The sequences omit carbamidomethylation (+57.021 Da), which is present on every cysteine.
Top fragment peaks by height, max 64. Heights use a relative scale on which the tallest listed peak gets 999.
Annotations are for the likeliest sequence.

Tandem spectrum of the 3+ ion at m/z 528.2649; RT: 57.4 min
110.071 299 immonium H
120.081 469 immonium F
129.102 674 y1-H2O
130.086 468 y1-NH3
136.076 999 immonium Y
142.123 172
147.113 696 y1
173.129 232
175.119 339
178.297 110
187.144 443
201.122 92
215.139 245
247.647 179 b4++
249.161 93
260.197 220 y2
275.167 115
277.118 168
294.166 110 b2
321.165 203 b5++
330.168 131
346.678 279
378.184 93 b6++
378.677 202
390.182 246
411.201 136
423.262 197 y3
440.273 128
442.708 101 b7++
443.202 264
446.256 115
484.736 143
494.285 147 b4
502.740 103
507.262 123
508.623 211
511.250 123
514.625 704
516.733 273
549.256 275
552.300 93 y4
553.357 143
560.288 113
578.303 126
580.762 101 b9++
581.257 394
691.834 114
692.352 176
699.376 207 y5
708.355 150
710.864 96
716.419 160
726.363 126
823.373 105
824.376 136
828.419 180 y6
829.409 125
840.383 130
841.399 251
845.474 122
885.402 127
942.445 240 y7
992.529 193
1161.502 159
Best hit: HRVTM(+15.99)NEFEYLK 99%
Modifications: oxidation on M5; Molecular formula: C70H107N19O21S; Calculated mass: 1581.7610 Da; Share of listed intensity explained: 40%; Cleavages seen: 9 of 11; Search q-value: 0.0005; Order not shown by the fragments: H1-R2, V3-T4

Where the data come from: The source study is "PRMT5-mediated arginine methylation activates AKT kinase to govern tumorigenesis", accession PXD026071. In terms of species, the sample is from Homo sapiens. Recorded for this sample: strain: HEK293T; material: cells; genotype: HA-AKT1 overexpression; time: 48 h post transfection; extract: HA immunoprecipitation, AKT1 gel band. Enzymatic digestion was performed using trypsin. How were the spectra acquired? On Orbitrap Fusion Lumos, using HCD.